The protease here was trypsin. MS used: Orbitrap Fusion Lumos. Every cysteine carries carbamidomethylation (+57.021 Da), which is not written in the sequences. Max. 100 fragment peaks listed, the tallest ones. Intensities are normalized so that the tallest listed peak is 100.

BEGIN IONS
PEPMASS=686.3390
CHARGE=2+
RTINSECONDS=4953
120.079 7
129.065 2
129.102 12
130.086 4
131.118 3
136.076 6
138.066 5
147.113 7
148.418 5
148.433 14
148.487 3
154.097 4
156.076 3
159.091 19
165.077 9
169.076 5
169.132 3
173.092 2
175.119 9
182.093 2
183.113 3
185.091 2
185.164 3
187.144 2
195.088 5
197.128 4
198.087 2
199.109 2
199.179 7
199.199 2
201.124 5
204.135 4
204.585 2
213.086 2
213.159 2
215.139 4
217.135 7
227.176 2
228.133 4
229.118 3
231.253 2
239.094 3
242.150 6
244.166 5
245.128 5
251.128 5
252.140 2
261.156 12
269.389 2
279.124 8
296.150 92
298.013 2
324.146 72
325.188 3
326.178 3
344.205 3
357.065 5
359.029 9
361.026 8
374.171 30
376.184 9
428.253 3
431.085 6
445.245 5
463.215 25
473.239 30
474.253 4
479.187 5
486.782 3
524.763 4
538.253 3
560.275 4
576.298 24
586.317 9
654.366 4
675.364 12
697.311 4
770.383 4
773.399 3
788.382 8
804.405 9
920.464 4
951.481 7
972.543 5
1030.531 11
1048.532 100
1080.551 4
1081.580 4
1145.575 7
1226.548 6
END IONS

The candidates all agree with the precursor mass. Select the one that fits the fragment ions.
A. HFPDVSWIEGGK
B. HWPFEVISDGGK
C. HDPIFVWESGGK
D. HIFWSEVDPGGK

B, sequence HWPFEVISDGGK.

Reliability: very strong
What each peak is: 120.079 immonium F, 129.102 y1-H2O, 130.086 y1-NH3, 147.113 y1, 159.091 immonium W, 183.113 IS-H2O internal, 185.164 VI-CO internal, 201.124 IS internal, 204.135 y2, 213.159 VI internal, 217.135 PF-CO internal, 229.118 EV internal, 245.128 PF internal, 261.156 y3, 296.150 a2, 324.146 b2, 374.171 PFE internal, 376.184 y4, 463.215 y5, 473.239 PFEV internal, 524.763 y10(2+), 576.298 y6, 675.364 y7, 697.311 b5, 804.405 y8, 951.481 y9, 1030.531 y10-H2O, 1048.532 y10